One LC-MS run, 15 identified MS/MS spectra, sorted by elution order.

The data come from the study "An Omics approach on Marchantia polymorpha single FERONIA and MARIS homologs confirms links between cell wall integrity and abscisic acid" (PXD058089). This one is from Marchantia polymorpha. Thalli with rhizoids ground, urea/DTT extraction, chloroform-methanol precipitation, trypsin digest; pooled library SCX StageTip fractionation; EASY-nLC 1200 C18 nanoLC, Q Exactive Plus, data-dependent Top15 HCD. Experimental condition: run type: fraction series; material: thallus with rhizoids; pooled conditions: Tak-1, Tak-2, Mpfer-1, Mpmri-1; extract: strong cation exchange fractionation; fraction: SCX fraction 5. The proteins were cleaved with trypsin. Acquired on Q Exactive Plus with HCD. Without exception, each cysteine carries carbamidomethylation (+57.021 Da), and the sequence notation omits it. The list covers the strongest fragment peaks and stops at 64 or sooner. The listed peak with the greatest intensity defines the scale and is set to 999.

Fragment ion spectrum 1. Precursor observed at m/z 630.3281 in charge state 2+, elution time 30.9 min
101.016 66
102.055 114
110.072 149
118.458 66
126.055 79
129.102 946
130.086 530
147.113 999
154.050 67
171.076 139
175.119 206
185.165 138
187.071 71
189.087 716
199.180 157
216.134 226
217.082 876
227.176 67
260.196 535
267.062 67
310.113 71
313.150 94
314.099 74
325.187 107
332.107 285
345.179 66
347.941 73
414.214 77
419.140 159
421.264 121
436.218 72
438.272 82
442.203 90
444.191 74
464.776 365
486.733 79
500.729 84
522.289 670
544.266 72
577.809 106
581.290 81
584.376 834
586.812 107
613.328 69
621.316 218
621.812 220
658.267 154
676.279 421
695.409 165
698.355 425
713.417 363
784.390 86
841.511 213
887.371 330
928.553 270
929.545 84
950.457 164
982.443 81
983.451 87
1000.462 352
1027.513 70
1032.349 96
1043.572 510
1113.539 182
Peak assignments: y1 (147.113), y2 (260.196), y5 (584.376), y6 (713.417), y7 (841.511), y7 2+ (421.264), y8 (928.553), y8 2+ (464.776), y9 (1043.572), y9 2+ (522.289), y10 2+ (586.812), b2 (217.082), b3 (332.107), b4 (419.140), b6 (676.279), b8 (887.371), b8 2+ (444.191), b9 (1000.462), b9 2+ (500.729), b10 (1113.539), y1-H2O (129.102), y1-NH3 (130.086), y6-H2O (695.409), y10-H2O 2+ (577.809), b3-H2O (314.099), b6-H2O (658.267), b9-H2O (982.443), a2 (189.087), p-H2O 2+ (621.316), p-NH3 2+ (621.812), int. LL-CO (199.180), int. SK (216.134), int. LL (227.176), int. PNL (325.187), int. SKE (345.179), int. PNLL (438.272), imm E (102.055), b9-H2O isotope (983.451)
Best candidate: SEDSKEPNLLK [very strong, 99%]
Theoretical neutral mass: 1258.6405 Da
Species: Marchantia polymorpha

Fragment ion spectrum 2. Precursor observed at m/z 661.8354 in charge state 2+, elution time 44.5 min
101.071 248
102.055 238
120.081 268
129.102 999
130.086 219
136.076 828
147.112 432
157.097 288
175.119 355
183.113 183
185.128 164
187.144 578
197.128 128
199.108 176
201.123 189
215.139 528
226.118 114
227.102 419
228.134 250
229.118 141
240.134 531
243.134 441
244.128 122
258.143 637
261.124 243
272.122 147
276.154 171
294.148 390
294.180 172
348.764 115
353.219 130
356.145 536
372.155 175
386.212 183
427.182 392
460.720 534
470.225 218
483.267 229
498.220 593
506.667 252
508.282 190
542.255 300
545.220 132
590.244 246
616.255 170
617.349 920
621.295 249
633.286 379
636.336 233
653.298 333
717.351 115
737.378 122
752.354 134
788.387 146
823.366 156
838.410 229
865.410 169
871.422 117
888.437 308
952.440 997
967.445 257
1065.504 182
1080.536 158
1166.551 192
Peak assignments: y1 (147.112), y2 (294.148), y4 (508.282), y6 (636.336), y8 (865.410), y9 (952.440), y10 (1065.504), y11 (1166.551), b2 (157.097), b3 (258.143), y1-NH3 (130.086), y9-CH4SO (888.437), b3-H2O (240.134), b4-H2O (353.219), a2 (129.102)
Best candidate: GVTISNDGATIM(ox)K [very strong, 99%]
Theoretical neutral mass: 1321.6548 Da

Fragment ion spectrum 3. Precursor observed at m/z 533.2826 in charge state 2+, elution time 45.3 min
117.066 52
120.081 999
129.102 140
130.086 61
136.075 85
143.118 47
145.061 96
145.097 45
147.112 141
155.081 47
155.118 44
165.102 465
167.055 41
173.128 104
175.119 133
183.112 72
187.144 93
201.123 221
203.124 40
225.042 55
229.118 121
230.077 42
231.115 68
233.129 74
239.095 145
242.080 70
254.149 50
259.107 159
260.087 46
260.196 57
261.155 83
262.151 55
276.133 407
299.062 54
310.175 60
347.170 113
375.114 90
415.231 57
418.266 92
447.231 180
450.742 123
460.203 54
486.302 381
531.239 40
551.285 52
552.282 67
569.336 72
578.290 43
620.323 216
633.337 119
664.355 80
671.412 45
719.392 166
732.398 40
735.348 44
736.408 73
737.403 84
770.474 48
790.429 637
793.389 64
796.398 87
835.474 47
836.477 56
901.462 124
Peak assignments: y1 (147.112), y2 (260.196), y4 (418.266), y6 (620.323), y7 (719.392), y8 (790.429), b2 (276.133), b3 (347.170), y1-H2O (129.102), y1-NH3 (130.086), y9-NH3 (901.462), y9-H2O 2+ (450.742), b2-NH3 (259.107), imm F (120.081)
Best candidate: FQAVSDSALK [very strong, 99%]
Theoretical neutral mass: 1064.5502 Da
Species: Marchantia polymorpha

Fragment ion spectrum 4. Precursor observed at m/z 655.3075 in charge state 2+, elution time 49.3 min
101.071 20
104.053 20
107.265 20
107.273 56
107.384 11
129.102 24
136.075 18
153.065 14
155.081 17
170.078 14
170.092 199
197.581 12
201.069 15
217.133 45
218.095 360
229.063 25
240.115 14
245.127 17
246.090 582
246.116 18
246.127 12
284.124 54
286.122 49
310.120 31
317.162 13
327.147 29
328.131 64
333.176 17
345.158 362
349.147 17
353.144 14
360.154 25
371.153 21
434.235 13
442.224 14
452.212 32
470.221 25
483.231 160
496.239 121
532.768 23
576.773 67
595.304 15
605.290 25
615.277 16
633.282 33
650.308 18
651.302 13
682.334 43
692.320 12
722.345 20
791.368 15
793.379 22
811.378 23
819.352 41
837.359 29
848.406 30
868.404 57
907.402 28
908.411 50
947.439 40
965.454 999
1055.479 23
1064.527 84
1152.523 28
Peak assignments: y3 (333.176), y4 (496.239), y5 (595.304), y6 (682.334), y7 (811.378), y8 (868.404), y9 (965.454), y9 2+ (483.231), y10 (1064.527), y10 2+ (532.768), b2 (246.090), b3 (345.158), y1-H2O (129.102), y9-H2O (947.439), b2-NH3 (229.063), b3-H2O (327.147), b3-NH3 (328.131), a2 (218.095), a3 (317.162), int. PG (155.081), int. PGE (284.124), int. PGES (371.153), int. PGESV (470.221), int. PGESVY (633.282), imm M (104.053), imm Y (136.075)
Best candidate: NMVPGESVYGEK [very strong, 99%]
Theoretical neutral mass: 1308.6020 Da
Species: Marchantia polymorpha

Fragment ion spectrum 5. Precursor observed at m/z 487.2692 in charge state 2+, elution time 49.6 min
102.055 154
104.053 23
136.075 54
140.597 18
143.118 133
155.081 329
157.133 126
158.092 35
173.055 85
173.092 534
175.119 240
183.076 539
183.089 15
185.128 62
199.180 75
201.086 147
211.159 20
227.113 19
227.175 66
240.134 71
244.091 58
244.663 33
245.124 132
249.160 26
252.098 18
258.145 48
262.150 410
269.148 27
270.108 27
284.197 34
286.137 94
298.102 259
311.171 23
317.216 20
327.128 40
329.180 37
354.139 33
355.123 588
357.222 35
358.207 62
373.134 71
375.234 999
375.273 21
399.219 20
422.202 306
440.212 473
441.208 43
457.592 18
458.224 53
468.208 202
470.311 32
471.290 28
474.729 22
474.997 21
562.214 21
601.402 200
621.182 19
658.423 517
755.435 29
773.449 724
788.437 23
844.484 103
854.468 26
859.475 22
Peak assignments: y1 (175.119), y2 (262.150), y3 (375.234), y4 2+ (244.663), y5 (601.402), y6 (658.423), y7 (773.449), y8 (844.484), b2 (201.086), b4 (373.134), y1-NH3 (158.092), y2-NH3 (245.124), y3-H2O (357.222), y3-NH3 (358.207), y4-H2O (470.311), y4-NH3 (471.290), y7-H2O (755.435), b2-H2O (183.076), b3-H2O (298.102), b4-H2O (355.123), b5-H2O (468.208), a1 (102.055), a2 (173.092), int. DG (173.055), int. II-CO (199.180), int. II (227.175), int. ADG (244.091), int. GII (284.197), int. DGI (286.137)
Best candidate: EADGIILSR [very strong, 99%]
Theoretical neutral mass: 972.5240 Da

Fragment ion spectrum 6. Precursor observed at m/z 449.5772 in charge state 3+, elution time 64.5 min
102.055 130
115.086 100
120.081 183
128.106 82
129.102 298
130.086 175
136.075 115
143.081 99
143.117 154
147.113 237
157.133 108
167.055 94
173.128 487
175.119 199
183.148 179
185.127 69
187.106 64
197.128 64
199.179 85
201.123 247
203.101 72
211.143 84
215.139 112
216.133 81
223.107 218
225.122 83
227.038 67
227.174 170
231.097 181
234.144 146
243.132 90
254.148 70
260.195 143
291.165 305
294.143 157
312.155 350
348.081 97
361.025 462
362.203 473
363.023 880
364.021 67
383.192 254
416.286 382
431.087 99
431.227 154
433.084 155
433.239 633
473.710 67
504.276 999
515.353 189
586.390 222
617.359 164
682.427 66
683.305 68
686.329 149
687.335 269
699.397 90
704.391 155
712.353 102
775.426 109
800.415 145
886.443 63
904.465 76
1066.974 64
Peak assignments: y1 (147.113), y2 (234.144), y3 (291.165), y4 (362.203), y5 (433.239), y6 (504.276), y7 (617.359), y8 (704.391), y9 (775.426), y10 (904.465), b2 (201.123), y1-H2O (129.102), y1-NH3 (130.086), y2-H2O (216.133), b3-H2O (312.155), b7-H2O (712.353), a2 (173.128), imm E (102.055)
Best candidate: VTELEASLAAAGSK [very strong, 99%]
Theoretical neutral mass: 1345.7089 Da

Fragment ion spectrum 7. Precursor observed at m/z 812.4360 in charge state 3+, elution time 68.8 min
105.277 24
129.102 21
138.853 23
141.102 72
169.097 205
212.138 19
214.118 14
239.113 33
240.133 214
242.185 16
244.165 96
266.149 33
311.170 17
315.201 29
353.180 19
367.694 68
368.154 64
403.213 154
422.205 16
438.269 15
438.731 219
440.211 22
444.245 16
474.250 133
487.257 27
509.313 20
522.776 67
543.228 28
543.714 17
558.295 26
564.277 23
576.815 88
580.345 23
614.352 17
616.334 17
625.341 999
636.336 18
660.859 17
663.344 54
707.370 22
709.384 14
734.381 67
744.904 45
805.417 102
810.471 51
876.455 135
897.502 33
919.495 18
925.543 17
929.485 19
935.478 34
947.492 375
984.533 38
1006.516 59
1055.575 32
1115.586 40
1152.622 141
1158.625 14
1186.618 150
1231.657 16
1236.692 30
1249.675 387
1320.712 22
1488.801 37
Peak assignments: y2 (244.165), y3 (315.201), y4 (444.245), y6 (614.352), y8 (810.471), y9 (897.502), y10 (984.533), y11 (1055.575), y12 (1152.622), y12 2+ (576.815), y13 (1249.675), y13 2+ (625.341), y14 (1320.712), y14 2+ (660.859), y16 (1488.801), y16 2+ (744.904), b2 (239.113), b3 (368.154), b5 (564.277), b6 (663.344), b7 (734.381), b7 2+ (367.694), b8 (805.417), b8 2+ (403.213), b9 (876.455), b9 2+ (438.731), b10 (947.492), b10 2+ (474.250), b11 2+ (522.776), b12 (1115.586), b12 2+ (558.295), b13 (1186.618), y1-H2O (129.102), y13-H2O (1231.657), y13-H2O 2+ (616.334), y25-H2O 2+ (1158.625), b10-H2O (929.485), a10 (919.495), int. AP-CO (141.102), int. AP (169.097), int. AAA (214.118), int. AAP (240.133), int. APP (266.149), int. AAAP (311.170), int. PPAS (353.180), int. PVVAA (438.269), int. PPASS (440.211)
Best candidate: THEPVVAAAAPAAPPASSPVAVEAPK [very strong, 99%]
Theoretical neutral mass: 2434.2856 Da
Species: Marchantia polymorpha

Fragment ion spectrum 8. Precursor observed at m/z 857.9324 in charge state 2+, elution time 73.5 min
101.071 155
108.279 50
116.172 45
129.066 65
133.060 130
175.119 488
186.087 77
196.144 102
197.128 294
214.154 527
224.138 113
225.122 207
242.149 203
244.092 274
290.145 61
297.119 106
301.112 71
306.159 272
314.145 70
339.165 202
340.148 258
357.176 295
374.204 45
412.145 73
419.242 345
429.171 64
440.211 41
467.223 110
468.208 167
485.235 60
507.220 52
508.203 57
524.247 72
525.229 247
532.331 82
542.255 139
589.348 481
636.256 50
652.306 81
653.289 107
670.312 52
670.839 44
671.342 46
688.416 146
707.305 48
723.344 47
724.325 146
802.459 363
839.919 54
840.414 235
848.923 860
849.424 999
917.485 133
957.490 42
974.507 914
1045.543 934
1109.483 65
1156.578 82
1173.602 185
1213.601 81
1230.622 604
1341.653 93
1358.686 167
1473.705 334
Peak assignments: y1 (175.119), y2 (306.159), y3 (419.242), y4 (532.331), y5 (589.348), y6 (688.416), y7 (802.459), y8 (917.485), y9 (974.507), y10 (1045.543), y11 (1173.602), y12 (1230.622), y13 (1358.686), y14 (1473.705), b2 (242.149), b3 (357.176), b4 (485.235), b5 (542.255), b6 (670.312), y11-NH3 (1156.578), y12-NH3 (1213.601), y13-NH3 (1341.653), y13-H2O 2+ (670.839), b2-H2O (224.138), b2-NH3 (225.122), b3-H2O (339.165), b3-NH3 (340.148), b4-H2O (467.223), b4-NH3 (468.208), b5-H2O (524.247), b5-NH3 (525.229), b6-H2O (652.306), b6-NH3 (653.289), b7-H2O (723.344), b7-NH3 (724.325), b11-NH3 (1109.483), a1 (101.071), a2 (214.154), p-H2O 2+ (848.923), int. AG (129.066), int. QG (186.087), int. DQ (244.092), int. DQG (301.112), int. QGQ (314.145), int. DQGQ (429.171), y13-H2O 2+ isotope (671.342), p-H2O 2+ isotope (849.424)
Best candidate: QLDQGQAGDNVGLLMR [very strong, 99%]
Theoretical neutral mass: 1713.8468 Da

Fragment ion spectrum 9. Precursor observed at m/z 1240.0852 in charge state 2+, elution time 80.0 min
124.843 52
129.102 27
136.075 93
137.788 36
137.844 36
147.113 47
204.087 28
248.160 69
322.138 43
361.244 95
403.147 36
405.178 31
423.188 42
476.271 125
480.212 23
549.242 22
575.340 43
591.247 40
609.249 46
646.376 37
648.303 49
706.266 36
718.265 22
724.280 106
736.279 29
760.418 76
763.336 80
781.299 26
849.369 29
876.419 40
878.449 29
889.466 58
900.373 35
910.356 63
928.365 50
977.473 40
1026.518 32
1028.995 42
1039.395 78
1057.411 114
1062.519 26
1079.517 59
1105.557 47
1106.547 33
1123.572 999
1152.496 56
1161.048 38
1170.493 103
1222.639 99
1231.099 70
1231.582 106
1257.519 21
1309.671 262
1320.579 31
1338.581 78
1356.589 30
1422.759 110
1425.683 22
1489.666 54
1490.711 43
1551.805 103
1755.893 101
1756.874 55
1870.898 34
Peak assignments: y1 (147.113), y2 (248.160), y3 (361.244), y4 (476.271), y5 (575.340), y6 (646.376), y7 (760.418), y8 (889.466), y9 (1026.518), y10 (1123.572), y11 (1222.639), y12 (1309.671), y13 (1422.759), y14 (1551.805), y16 (1755.893), y16 2+ (878.449), y17 (1870.898), y19 2+ (1028.995), y20 2+ (1079.517), y21 2+ (1161.048), b3 (322.138), b4 (423.188), b5 (480.212), b6 (609.249), b7 (724.280), b8 (781.299), b9 (928.365), b10 (1057.411), b11 (1170.493), b12 (1257.519), b13 (1356.589), y1-H2O (129.102), y10-H2O (1105.557), y10-NH3 (1106.547), b4-H2O (405.178), b6-H2O (591.247), b7-H2O (706.266), b9-H2O (910.356), b10-H2O (1039.395), b13-H2O (1338.581), a9 (900.373), p-NH3 2+ (1231.582), int. TGED (403.147), int. PHENA (549.242), imm Y (136.075)
Best candidate: TGYTGEDGFEISVPHENAVDLTK [very strong, 99%]
Theoretical neutral mass: 2478.1551 Da
Species: Marchantia polymorpha

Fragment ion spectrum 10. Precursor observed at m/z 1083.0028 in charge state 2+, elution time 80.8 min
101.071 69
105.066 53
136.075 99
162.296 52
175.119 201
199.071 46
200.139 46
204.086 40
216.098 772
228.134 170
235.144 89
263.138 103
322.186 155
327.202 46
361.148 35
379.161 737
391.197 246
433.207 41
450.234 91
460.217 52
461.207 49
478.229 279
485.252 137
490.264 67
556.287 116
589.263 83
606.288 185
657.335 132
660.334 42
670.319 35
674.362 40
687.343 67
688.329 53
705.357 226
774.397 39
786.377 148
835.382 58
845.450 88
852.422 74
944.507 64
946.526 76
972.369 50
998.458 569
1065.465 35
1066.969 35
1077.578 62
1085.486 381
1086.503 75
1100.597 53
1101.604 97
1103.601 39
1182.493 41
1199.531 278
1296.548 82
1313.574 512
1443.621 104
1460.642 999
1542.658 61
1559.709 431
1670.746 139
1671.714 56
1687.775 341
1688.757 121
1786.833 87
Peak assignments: y1 (175.119), y2 (322.186), y3 (485.252), y4 (556.287), y5 (657.335), y6 (786.377), y8 (998.458), y9 (1085.486), y10 (1199.531), y11 (1313.574), y12 (1460.642), y13 (1559.709), y14 (1687.775), y15 (1786.833), b2 (216.098), b3 (379.161), b4 (478.229), b5 (606.288), b6 (705.357), b7 (852.422), y11-NH3 (1296.548), y12-NH3 (1443.621), y14-NH3 (1670.746), b2-NH3 (199.071), b3-H2O (361.148), b4-H2O (460.217), b4-NH3 (461.207), b5-NH3 (589.263), b6-H2O (687.343), b6-NH3 (688.329), a4 (450.234), int. VQ-CO (200.139), int. VQ (228.134), int. YV-CO (235.144), int. YV (263.138), int. VQV (327.202), int. QYV (391.197), int. YVQV (490.264), imm Q (101.071), imm Y (136.075)
Best candidate: SQYVQVFNNSPDETAYFR [very strong, 99%]
Theoretical neutral mass: 2163.9861 Da
Species: Marchantia polymorpha

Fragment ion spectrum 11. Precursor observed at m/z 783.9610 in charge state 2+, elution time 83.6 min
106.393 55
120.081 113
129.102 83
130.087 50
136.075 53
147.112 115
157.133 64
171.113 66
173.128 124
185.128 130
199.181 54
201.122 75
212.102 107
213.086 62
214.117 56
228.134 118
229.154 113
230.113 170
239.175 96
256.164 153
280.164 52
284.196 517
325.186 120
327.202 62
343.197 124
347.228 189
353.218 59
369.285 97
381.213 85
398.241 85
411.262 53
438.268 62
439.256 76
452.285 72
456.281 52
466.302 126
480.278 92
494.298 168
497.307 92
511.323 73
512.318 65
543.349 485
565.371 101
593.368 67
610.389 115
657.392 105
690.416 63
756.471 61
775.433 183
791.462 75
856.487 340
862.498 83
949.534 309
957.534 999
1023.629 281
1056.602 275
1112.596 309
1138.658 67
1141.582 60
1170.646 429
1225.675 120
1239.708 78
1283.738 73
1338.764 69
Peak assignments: y1 (147.112), y3 (347.228), y5 (543.349), y6 (657.392), y9 (856.487), y10 (957.534), y11 (1056.602), y12 (1170.646), y13 (1283.738), b2 (171.113), b3 (284.196), b5 (511.323), b6 (610.389), y1-H2O (129.102), y1-NH3 (130.087), b5-NH3 (494.298), b6-NH3 (593.368), int. VT-CO (173.128), int. VT (201.122), int. NP (212.102), int. NV (214.117), int. LN (228.134), int. TAG (230.113), int. LNV (327.202), int. GLLN (398.241)
Best candidate: LGLLNVTAGANPVSIK [very strong, 99%]
Theoretical neutral mass: 1565.9141 Da
Species: Marchantia polymorpha

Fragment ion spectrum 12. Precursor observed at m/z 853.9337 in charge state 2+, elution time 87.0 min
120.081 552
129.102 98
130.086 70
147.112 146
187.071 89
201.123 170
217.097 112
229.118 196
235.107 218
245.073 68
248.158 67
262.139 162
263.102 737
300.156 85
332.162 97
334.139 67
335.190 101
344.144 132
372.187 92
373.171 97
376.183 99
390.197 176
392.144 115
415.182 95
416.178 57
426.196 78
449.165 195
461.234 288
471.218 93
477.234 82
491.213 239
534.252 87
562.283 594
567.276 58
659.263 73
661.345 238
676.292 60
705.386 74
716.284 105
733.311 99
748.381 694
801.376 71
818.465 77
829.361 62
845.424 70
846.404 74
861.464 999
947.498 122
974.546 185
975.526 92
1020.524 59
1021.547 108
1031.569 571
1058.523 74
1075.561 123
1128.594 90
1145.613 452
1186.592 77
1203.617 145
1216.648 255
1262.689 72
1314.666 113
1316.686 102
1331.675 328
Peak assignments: y1 (147.112), y2 (262.139), y3 (390.197), y4 (461.234), y5 (562.283), y6 (661.345), y7 (748.381), y8 (861.464), y9 (974.546), y10 (1031.569), y11 (1145.613), y12 (1216.648), y13 (1331.675), b2 (263.102), b3 (376.183), b4 (491.213), b6 (676.292), b7 (733.311), b8 (846.404), y1-H2O (129.102), y1-NH3 (130.086), y3-H2O (372.187), y3-NH3 (373.171), y11-NH3 (1128.594), b6-NH3 (659.263), b7-NH3 (716.284), a2 (235.107), p-NH3 2+ (845.424), int. DA (187.071), int. LS (201.123), int. DI (229.118), int. IDA (300.156), int. DID (344.144), int. DIDA (415.182), int. TAQD (416.178), imm F (120.081)
Best candidate: FDIDANGILSVTAQDK [very strong, 99%]
Theoretical neutral mass: 1705.8523 Da

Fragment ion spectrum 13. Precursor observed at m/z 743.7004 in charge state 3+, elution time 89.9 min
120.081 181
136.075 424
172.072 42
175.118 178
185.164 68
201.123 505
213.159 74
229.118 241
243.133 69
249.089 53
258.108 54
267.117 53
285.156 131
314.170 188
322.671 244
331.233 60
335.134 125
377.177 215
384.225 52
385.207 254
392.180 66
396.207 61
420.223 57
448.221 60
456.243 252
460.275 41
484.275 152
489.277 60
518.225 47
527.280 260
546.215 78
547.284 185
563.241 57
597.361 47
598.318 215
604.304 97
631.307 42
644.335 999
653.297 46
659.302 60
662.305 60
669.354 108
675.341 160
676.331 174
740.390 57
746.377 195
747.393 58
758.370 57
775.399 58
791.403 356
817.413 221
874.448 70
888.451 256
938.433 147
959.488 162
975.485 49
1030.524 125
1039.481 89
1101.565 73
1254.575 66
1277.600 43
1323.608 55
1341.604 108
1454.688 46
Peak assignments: y1 (175.118), y3 (377.177), y5 (547.284), y6 (644.335), y6 2+ (322.671), y7 (791.403), y7 2+ (396.207), y8 (938.433), y9 (1039.481), y12 (1254.575), y13 (1341.604), y14 (1454.688), b2 (229.118), b3 (392.180), b5 (563.241), b6 (676.331), b7 (775.399), y9-CH4SO (975.485), y13-CH4SO (1277.600), y13-H2O (1323.608), y13-H2O 2+ (662.305), b5-NH3 (546.215), b6-NH3 (659.302), b7-NH3 (758.370), a2 (201.123), int. GN (172.072), int. IV-CO (185.164), int. IV (213.159), int. TM(ox) (249.089), int. GNI (285.156), int. YGN (335.134), int. GNIV (384.225), int. LYGN (448.221), imm F (120.081), imm Y (136.075)
Best candidate: DLYGNIVLSGGTTM(ox)FPGISDR [very strong, 99%]
Theoretical neutral mass: 2228.0783 Da
Species: Marchantia polymorpha

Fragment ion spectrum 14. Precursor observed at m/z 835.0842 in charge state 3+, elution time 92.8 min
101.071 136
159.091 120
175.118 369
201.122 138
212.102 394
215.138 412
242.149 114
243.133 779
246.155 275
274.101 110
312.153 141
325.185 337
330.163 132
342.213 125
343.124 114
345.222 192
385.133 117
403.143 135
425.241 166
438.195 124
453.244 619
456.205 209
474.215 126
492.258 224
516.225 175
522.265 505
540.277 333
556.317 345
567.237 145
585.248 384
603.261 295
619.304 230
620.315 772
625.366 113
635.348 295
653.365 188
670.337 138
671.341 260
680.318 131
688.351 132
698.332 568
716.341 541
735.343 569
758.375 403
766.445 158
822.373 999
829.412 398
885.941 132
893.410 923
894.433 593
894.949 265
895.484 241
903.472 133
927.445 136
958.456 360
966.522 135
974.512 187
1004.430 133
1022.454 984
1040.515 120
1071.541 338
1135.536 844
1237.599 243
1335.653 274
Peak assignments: y1 (175.118), y2 (246.155), y3 (345.222), y4 (492.258), y6 (620.315), y7 (735.343), y8 (822.373), y9 (893.410), y10 (1022.454), y11 (1135.536), y13 (1335.653), b2 (243.133), b3 (330.163), b5 (516.225), b6 (603.261), b7 (716.341), b9 (927.445), b10 (1040.515), y6-CH4SO (556.317), y7-CH4SO (671.341), y8-CH4SO (758.375), y9-CH4SO (829.412), y10-CH4SO (958.456), y11-CH4SO (1071.541), y17-NH3 2+ (885.941), b3-H2O (312.153), b6-H2O (585.248), b7-H2O (698.332), b12-H2O (1237.599), a2 (215.138), a7 (688.351), int. SI (201.122), int. PN (212.102), int. LQ (242.149), int. SAD (274.101), int. IPN (325.185), int. ESAD (403.143), int. PNLQ (453.244), int. PNLQS (540.277), imm Q (101.071)
Best candidate: IESADSIPNLQSILEASDGAM(ox)VAR [very strong, 99%]
Theoretical neutral mass: 2502.2272 Da

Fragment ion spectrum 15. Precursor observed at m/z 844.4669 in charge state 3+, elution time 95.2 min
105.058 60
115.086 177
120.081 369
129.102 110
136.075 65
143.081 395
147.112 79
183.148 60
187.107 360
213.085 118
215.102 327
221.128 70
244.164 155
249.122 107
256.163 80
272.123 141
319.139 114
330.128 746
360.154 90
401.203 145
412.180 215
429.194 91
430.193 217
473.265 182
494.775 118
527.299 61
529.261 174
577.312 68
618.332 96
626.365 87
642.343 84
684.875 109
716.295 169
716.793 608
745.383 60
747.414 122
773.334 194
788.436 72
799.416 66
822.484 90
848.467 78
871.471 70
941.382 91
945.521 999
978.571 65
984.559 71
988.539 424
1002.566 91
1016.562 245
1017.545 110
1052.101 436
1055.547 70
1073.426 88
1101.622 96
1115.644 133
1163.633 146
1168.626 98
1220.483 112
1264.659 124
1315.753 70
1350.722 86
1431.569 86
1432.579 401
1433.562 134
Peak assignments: y1 (147.112), y2 (244.164), y9 (988.539), y9 2+ (494.775), y10 (1101.622), y12 (1315.753), y21 2+ (1052.101), b2 (215.102), b3 (330.128), b4 (429.194), y1-H2O (129.102), y19-NH3 2+ (945.521), a2 (187.107), a4 (401.203), int. VVG (256.163), imm F (120.081)
Best candidate: DVDVPVVGGHAGITILPLFSQATPK [strong, 90%]
Theoretical neutral mass: 2530.3795 Da
Species: Marchantia polymorpha